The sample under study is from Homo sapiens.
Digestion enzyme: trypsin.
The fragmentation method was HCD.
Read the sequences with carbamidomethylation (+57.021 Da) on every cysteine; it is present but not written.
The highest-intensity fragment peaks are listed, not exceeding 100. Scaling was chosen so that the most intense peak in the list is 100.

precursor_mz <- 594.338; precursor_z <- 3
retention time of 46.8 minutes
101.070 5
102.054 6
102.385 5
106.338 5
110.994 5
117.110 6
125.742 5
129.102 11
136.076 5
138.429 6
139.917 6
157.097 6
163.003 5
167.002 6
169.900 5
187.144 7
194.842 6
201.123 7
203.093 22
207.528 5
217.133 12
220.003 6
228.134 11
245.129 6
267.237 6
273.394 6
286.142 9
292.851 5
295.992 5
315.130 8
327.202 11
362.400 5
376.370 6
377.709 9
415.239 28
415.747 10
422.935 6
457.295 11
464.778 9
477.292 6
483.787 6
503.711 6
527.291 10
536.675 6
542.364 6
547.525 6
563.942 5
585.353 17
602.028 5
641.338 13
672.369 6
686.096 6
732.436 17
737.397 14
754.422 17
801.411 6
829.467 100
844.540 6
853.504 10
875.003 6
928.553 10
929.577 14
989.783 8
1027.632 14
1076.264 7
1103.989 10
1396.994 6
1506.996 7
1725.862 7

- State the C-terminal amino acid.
  R, that is, arginine.

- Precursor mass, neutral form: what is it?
  1779.992 Da, which is the difference m/z − 1.00728 multiplied by 3.

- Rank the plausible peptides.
  VGEQLNLVVPFQGKPR
ID confidence: confident, 99%

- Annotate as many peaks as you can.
  y4: 457.30
y5: 585.35
y6: 732.44
y7: 829.47
y7(2+): 415.24
y8: 928.55
y8(2+): 464.78
y9: 1027.63
b2: 157.10
b3: 286.14
b5: 527.29
b6: 641.34
b7: 754.42
b8: 853.50
b7-17: 737.40
a2: 129.10

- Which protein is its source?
  Myosin-binding protein C, fast-type (MYBPC2, Q14324), residues 854 to 869.